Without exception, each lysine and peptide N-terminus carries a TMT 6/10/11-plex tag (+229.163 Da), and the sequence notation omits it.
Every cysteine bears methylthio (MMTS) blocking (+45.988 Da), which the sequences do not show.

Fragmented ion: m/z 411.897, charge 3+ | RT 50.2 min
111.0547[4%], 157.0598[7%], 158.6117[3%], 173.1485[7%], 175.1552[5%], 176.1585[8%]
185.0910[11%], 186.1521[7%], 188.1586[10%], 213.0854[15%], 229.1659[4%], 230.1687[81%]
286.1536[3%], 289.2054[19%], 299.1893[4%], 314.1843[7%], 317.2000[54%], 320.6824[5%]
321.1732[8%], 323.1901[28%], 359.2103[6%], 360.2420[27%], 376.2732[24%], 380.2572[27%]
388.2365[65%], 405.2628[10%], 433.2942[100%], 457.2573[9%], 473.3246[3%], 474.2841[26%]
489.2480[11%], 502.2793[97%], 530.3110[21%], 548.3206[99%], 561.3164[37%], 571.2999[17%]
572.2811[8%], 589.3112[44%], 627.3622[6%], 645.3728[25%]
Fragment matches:
m/z 376.2732: y1
m/z 433.2942: y2
m/z 548.3206: y3
m/z 645.3728: y4
m/z 323.1901: y4++
m/z 317.2000: b1
m/z 388.2365: b2
m/z 502.2793: b3
m/z 589.3112: b4
m/z 530.3110: y3-H2O
m/z 627.3622: y4-H2O
m/z 314.1843: y4-H2O++
m/z 571.2999: b4-H2O
m/z 572.2811: b4-NH3
m/z 289.2054: a1
m/z 360.2420: a2
m/z 474.2841: a3
m/z 561.3164: a4
m/z 185.0910: int(SP)
m/z 213.0854: int(PD)
m/z 230.1687: cleaved tag
Best hit: SANSPDGK
Match confidence: 0.99
Next best: none
Mods: only the fixed ones
Monoisotopic mass: 1232.6767 Da
Bond coverage: 7 of 7
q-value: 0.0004
Measured neutral mass: 1232.669 Da
Order not shown by the fragments: none

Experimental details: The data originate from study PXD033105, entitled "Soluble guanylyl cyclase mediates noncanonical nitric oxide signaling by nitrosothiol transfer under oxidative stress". The study's record names Mus musculus and Rattus norvegicus. Enzyme: trypsin. Spectra from Q Exactive HF.